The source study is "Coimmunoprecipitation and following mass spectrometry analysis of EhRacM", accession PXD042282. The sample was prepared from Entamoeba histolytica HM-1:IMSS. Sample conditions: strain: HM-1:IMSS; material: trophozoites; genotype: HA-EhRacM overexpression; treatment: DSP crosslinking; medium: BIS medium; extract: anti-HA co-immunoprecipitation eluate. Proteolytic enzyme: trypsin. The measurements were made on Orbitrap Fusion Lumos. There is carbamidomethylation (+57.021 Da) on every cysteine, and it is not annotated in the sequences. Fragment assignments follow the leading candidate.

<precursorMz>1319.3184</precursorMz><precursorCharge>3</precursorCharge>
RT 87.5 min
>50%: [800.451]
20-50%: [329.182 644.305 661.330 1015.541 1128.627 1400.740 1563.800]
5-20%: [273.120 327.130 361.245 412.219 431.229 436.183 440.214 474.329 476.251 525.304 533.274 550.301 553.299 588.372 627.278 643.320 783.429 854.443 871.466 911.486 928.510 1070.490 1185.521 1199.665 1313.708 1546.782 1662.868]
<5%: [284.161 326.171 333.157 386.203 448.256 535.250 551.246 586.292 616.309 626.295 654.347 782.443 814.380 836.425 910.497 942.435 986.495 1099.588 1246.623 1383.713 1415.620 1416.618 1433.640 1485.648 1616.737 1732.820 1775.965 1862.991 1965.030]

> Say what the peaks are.
361.245 (y(3)); 474.329 (y(4)); 588.372 (y(5)); 800.451 (y(7)); 928.510 (y(8)); 1015.541 (y(9)); 1128.627 (y(10)); 1199.665 (y(11)); 1313.708 (y(12)); 1400.740 (y(13)); 1563.800 (y(14)); 1662.868 (y(15)); 1775.965 (y(16)); 1862.991 (y(17)); 329.182 (b(3)); 476.251 (b(4)); 533.274 (b(5)); 661.330 (b(6)); 871.466 (b(8)); 986.495 (b(9)); 1099.588 (b(10)); 1246.623 (b(11)); 782.443 (y(7)-H2O); 783.429 (y(7)-NH3); 910.497 (y(8)-H2O); 911.486 (y(8)-NH3); 1383.713 (y(13)-NH3); 1546.782 (y(14)-NH3); 643.320 (b(6)-H2O); 644.305 (b(6)-NH3); 854.443 (b(8)-NH3); 448.256 (a(4)); 273.120 (internal SNA); 326.171 (internal PID); 327.130 (internal PDN); 333.157 (internal FGQ); 386.203 (internal SNAL); 436.183 (internal YSNA); 440.214 (internal PDNL); 553.299 (internal PDNLL); 586.292 (internal PIDLM(ox)); 654.347 (internal PDNLLT)

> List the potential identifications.
TNLFGQPIDLM(ox)NNQQDFTSLVYSNALSQPDNLLTK
Match probability: 99%